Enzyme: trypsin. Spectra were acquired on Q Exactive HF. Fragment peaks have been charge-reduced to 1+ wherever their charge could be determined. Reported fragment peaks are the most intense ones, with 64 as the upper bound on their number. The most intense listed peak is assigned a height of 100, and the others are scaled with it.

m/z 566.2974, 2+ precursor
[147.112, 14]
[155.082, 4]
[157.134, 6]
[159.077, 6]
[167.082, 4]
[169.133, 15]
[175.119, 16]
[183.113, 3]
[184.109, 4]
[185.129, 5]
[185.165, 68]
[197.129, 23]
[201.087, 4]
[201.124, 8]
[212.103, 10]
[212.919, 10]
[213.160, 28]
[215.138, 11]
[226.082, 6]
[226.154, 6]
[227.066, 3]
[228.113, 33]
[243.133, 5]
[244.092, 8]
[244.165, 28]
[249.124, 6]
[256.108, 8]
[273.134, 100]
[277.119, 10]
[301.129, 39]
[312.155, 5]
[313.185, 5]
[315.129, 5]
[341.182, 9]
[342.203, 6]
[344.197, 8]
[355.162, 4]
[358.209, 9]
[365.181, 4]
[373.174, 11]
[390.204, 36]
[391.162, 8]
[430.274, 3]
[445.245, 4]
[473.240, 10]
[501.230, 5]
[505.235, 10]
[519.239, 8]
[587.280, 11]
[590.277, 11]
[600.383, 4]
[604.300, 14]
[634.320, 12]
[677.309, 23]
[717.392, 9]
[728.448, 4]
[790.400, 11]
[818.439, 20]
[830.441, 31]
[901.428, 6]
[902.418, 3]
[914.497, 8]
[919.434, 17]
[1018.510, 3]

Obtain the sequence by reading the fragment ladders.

The precursor is at m/z 566.2974, its charge is 2+, and its neutral mass is 1130.580 Da.

y ladder, starting at 19.018 for water plus a proton, read from the C-terminus:
y1 147.112: +128.094 = K
y3 390.204: +243.092 = a gap (could be D + Q, or E + N, or G + W, in either order)
y4 519.239: +129.035 = E
y5 590.277: +71.038 = A
y6 677.309: +87.032 = S
y7 790.400: +113.091 = L/I
y8 919.434: +129.034 = E
y9 1018.510: +99.076 = V
Step from the final y ion to the whole peptide (MH+): 113.08 = L/I

Reading from the N-terminal end, the b series starts at a proton (1.007):
b2 213.160: +212.153 = a gap (could be L/I + V, in either order)
b3 342.203: +129.043 = E

From these steps alone: LVELSAE(243.092 Da)K. I and L are not distinguished.

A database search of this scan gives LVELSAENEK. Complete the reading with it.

The gap of 243.092 is NE, calculated 243.086.
Whole peptide: calculated 1130.582 Da, measured 1130.580.

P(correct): 99%
Fragment assignments: 147.112 -> y1 | 390.204 -> y3 | 519.239 -> y4 | 590.277 -> y5 | 677.309 -> y6 | 790.400 -> y7 | 919.434 -> y8 | 1018.510 -> y9 | 213.160 -> b2 | 342.203 -> b3 | 373.174 -> y3-NH3 | 501.230 -> y4-H2O | 901.428 -> y8-H2O | 902.418 -> y8-NH3 | 185.165 -> a2 | 315.129 -> int AEN